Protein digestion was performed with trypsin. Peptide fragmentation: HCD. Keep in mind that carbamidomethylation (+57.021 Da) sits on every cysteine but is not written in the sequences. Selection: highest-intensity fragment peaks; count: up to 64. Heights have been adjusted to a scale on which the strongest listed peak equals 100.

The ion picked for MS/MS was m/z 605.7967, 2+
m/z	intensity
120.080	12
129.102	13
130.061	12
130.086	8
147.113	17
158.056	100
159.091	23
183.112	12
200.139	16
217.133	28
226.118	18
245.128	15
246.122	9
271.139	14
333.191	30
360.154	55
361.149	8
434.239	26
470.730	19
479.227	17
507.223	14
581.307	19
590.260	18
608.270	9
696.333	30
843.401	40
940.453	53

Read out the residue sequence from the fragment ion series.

The precursor sits at m/z 605.7967 with charge 2+, so the neutral mass is 1209.579 Da.

With water plus a proton (19.018) as the starting point, the y ladder from the C-terminus reads:
y1 147.113: +128.095 = K
y2 333.191: +186.078 = W
y3 434.239: +101.048 = T
y4 581.307: +147.068 = F
y5 696.333: +115.026 = D
y6 843.401: +147.068 = F
y7 940.453: +97.052 = P
Delta mass, final y ion to intact peptide (MH+): 270.13 = a gap that may be N + R (this step gives no order)

The b ladder begins at 1.007 (a proton) and is read from the N-terminus:
b1 158.056: +157.049 = N with the terminal +43.01
b2 271.139: +113.083 = L/I

The matched peptide is (carb)-NLPFDFTWK, calculated mass 1209.582 Da. The ladders do not distinguish L from I.

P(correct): 99%
Peak identities: immonium F = 120.080, y1-H2O = 129.102, a1 = 130.061, y1-NH3 = 130.086, y1 = 147.113, b1 = 158.056, immonium W = 159.091, PF-CO internal = 217.133, PF internal = 245.128, b2 = 271.139, y2 = 333.191, PFD internal = 360.154, y3 = 434.239, y7++ = 470.730, PFDF internal = 507.223, y4 = 581.307, PFDFT internal = 608.270, y5 = 696.333, y6 = 843.401, y7 = 940.453